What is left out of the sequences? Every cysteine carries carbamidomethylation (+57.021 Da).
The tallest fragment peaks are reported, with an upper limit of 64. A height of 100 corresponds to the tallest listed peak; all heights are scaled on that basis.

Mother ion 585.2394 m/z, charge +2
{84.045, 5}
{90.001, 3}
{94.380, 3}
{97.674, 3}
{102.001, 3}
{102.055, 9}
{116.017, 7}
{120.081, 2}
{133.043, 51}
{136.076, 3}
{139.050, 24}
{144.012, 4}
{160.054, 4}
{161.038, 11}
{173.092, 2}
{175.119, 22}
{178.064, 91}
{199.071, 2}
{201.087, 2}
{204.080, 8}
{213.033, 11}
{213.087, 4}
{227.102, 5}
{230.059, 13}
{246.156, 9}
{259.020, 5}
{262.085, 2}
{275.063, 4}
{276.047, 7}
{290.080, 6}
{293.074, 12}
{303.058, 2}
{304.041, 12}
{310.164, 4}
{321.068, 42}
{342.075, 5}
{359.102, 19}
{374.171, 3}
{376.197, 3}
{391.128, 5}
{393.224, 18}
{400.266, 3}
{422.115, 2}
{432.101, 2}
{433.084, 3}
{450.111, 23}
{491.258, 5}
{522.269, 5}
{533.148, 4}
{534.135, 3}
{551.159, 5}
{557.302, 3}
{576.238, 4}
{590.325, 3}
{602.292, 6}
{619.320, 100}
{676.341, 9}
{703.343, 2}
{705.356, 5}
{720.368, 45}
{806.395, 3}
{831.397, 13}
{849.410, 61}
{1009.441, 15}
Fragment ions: 175.119 -> y1, 246.156 -> y2, 393.224 -> y3, 522.269 -> y4, 619.320 -> y5, 310.164 -> y5(2+), 720.368 -> y6, 849.410 -> y7, 1009.441 -> y8, 321.068 -> b2, 450.111 -> b3, 551.159 -> b4, 376.197 -> y3-NH3, 602.292 -> y5-NH3, 703.343 -> y6-NH3, 831.397 -> y7-H2O, 303.058 -> b2-H2O, 432.101 -> b3-H2O, 533.148 -> b4-H2O, 133.043 -> a1, 293.074 -> a2, 422.115 -> a3, 576.238 -> parent-H2O(2+), 227.102 -> internal-PE, 262.085 -> internal-CE-CO, 290.080 -> internal-CE, 374.171 -> internal-PEF, 391.128 -> internal-CET, 84.045 -> imm. E-H2O, 102.055 -> imm. E, 120.081 -> imm. F
Plausible peptides:
1) CCETPEFAR, 99%
Formula: C47H72N14O17S2 | Intensity explained: 63% | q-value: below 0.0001 | Source protein: Methylcrotonoyl-coa carboxylase biotinylated subunitprotein-like protein (LtaPh_3136200, A0A640KPA4) | Residues: 492-500 | Taxon: Leishmania tarentolae | Precursor neutral mass: 1168.464 Da

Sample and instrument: The study's record names Leishmania tarentolae and Trypanosoma cruzi cruzi. The digesting enzyme was trypsin. Instrument = Q Exactive; fragmentation = HCD.